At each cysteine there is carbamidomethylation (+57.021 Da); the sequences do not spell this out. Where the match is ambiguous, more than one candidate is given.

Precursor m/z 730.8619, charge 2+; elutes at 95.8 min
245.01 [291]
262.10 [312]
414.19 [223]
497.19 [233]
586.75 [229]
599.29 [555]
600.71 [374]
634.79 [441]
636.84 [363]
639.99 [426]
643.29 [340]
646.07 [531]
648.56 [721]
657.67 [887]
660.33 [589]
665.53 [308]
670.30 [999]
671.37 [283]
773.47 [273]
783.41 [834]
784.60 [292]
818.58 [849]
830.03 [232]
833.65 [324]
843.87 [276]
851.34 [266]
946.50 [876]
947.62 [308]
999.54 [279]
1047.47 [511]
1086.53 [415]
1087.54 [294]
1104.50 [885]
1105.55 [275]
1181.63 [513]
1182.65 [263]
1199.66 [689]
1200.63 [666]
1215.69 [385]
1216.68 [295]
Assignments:
262.10,y2 +NE
599.29,y5 +HSL
670.30,y6 +A
783.41,y7 +I
946.50,y8 +Y
1047.47,y9 +T
1104.50,y10 +G
646.07,y11 2+ +W
414.19,b4
999.54,b9
1086.53,b10 +S
1199.66,b11 +L
245.01,y2-NH3
497.19,b5-H2O
660.33,b6-H2O
773.47,b7-H2O
1181.63,b11-H2O
671.37,y6 iso1
784.60,y7 iso1
947.62,y8 iso1
1105.55,y10 iso1
1182.65,b11-H2O iso1
Suggested sequence: LGWGTYIAHSLNE, 0.99
Modified residues: none | Theoretical neutral mass: 1459.7096 Da | Share of listed intensity explained: 58% | Bond coverage: 10 of 12 | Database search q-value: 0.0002 | Neutral mass: 1459.709 Da

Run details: Organism of origin: Schizosaccharomyces pombe OY26. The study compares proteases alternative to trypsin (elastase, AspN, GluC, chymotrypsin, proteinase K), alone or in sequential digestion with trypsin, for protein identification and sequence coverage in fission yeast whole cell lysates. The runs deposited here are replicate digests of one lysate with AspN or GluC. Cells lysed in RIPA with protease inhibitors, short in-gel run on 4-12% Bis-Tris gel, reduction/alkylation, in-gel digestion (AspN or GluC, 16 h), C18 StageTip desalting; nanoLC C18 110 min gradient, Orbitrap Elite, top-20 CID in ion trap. Sample details: strain: oy26; material: whole cell lysate; extract: in-gel digest with GluC. The peptides result from digestion with Glu-C. Instrument and fragmentation method: LTQ Orbitrap Elite, CID. Fragment tolerance: 0.5 m/z.